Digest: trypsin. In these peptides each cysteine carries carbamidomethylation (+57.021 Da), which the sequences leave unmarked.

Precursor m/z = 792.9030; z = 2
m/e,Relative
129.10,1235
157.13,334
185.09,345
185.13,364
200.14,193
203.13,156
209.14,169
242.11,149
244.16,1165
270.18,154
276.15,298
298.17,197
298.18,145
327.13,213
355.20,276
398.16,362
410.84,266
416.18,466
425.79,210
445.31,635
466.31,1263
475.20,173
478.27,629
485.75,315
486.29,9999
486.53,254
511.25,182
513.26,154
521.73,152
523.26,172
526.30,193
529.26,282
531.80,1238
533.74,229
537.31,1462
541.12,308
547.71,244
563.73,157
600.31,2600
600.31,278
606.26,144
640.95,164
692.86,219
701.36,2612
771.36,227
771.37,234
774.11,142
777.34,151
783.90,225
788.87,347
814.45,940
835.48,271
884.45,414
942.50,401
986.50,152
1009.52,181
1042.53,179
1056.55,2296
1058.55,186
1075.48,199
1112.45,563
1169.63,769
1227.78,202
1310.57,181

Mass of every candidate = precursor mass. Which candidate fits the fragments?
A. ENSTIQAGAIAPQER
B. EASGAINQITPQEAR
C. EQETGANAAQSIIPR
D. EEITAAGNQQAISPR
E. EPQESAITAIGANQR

The answer is B, EASGAINQITPQEAR.

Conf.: high
Fragment annotation: 600.31 is y5+, 701.36 is y6+, 814.45 is y7+, 942.50 is y8+, 1056.55 is y9+, 1169.63 is y10+, 692.86 is y13++, 416.18 is b5+, 529.26 is b6+, 771.37 is b8+, 884.45 is b9+, 327.13 is b4-H2O+, 398.16 is b5-H2O+, 511.25 is b6-H2O+, 783.90 is precursor-H2O++